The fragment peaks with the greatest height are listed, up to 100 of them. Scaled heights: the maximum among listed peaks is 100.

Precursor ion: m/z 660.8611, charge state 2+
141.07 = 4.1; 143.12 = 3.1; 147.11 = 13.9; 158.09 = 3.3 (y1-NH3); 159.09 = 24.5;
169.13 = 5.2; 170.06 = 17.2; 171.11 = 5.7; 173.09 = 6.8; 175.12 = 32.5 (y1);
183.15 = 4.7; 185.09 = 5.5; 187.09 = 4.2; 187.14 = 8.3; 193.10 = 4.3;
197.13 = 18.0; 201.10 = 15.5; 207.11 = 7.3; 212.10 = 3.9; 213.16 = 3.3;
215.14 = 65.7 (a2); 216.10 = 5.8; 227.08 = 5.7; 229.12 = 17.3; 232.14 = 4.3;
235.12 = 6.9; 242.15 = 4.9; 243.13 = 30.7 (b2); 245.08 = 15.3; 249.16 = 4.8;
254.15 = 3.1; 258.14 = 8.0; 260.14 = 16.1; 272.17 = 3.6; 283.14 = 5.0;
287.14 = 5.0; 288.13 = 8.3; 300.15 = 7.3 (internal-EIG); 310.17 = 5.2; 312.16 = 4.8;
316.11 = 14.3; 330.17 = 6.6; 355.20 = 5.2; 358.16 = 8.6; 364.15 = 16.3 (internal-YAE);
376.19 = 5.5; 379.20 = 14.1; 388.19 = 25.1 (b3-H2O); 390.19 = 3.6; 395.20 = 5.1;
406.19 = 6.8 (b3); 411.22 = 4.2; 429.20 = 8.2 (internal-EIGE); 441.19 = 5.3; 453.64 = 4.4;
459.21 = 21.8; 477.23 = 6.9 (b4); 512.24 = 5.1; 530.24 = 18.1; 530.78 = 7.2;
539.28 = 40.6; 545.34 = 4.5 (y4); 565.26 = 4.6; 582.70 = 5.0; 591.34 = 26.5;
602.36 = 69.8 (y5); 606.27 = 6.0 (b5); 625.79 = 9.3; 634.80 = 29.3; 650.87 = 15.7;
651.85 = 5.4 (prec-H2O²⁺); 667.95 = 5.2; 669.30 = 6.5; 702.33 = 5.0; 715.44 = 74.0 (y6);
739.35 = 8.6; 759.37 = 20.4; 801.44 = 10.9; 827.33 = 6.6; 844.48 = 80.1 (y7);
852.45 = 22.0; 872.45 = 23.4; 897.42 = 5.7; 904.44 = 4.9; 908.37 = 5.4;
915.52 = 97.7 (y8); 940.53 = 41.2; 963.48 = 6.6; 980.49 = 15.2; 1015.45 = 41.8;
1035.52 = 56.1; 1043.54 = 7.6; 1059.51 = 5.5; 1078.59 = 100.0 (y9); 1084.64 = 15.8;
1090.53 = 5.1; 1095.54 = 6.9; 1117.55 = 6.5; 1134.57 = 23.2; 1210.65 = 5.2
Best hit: ELYAEIGELKR
Match probability: 99%
Modified residues: none | Molecular formula: C59H97N15O19 | Mass error: -0.7 ppm | Matched intensity: 42% | Cleavages seen: 7 of 10 | Observed mass: 1319.708 Da

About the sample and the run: Species sampled: Arabidopsis thaliana. Digest: trypsin.